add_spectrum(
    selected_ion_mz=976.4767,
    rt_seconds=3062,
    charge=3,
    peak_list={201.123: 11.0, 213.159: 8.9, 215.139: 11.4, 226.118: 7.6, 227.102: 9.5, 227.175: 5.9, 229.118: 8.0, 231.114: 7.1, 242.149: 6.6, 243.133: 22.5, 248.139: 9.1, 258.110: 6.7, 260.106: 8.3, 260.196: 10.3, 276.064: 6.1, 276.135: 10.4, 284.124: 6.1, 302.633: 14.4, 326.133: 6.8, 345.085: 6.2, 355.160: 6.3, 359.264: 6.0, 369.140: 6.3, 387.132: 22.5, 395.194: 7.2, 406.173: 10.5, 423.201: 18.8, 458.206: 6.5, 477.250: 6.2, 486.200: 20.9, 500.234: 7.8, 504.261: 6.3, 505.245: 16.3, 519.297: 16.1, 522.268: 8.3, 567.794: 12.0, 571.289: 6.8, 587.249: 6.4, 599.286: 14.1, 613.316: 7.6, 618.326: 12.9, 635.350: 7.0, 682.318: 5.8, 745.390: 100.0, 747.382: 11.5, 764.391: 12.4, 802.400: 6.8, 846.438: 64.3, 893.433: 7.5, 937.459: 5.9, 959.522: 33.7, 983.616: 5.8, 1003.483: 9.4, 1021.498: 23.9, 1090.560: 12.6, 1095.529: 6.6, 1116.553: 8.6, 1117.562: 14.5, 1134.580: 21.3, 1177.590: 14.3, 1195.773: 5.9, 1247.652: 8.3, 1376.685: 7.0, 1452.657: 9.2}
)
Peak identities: 260.196: y2+ +LK, 359.264: y3+ +V, 519.297: y4+ +C(cam), 745.390: y6+ +PE, 846.438: y7+ +T, 959.522: y8+ +L, 1090.560: y9+ +M, 1177.590: y10+ +S, 1452.657: y12+ +DC(cam), 276.135: b2+ +QF, 423.201: b3+ +F, 522.268: b4+ +V, 635.350: b5+ +L, 764.391: b6+ +E, 893.433: b7+ +E, 1021.498: b8+ +Q, 1134.580: b9+ +L, 1247.652: b10+ +L, 406.173: b3-NH3+, 504.261: b4-H2O+, 505.245: b4-NH3+, 618.326: b5-NH3+, 1003.483: b8-H2O+, 1117.562: b9-NH3+, 248.139: a2+, 201.123: int EV-CO, 213.159: int VL, 215.139: int LT, 227.102: int PE, 227.175: int LL, 229.118: int EV, 242.149: int QL, 243.133: int LE, 260.106: int C(cam)V, 276.064: int DC(cam), 387.132: int PEC(cam), 486.200: int PEC(cam)V, 500.234: int LEEQ, 599.286: int PEC(cam)VL
Top hit: QFFVLEEQLLEVDC(cam)SMLTPEC(cam)VLK (0.99)
Theoretical neutral mass: 2926.4166 Da | Share of listed intensity explained: 77% | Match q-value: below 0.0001 | Protein match: Glycine--tRNA ligase (EmuJ_000976400, A0A068YIR2) | Measured neutral mass: 2926.408 Da | Residues the ladder does not order: Q1-F2, E11-V12, D13-C14, P19-E20, L23-K24

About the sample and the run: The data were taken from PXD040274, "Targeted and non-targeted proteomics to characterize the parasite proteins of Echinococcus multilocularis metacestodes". The specimen is from Echinococcus multilocularis. Sample conditions: material: metacestode vesicle tissue; method: nanoLC C18, Q Exactive, data-dependent label-free. The protease here was trypsin. Dissociation method: HCD.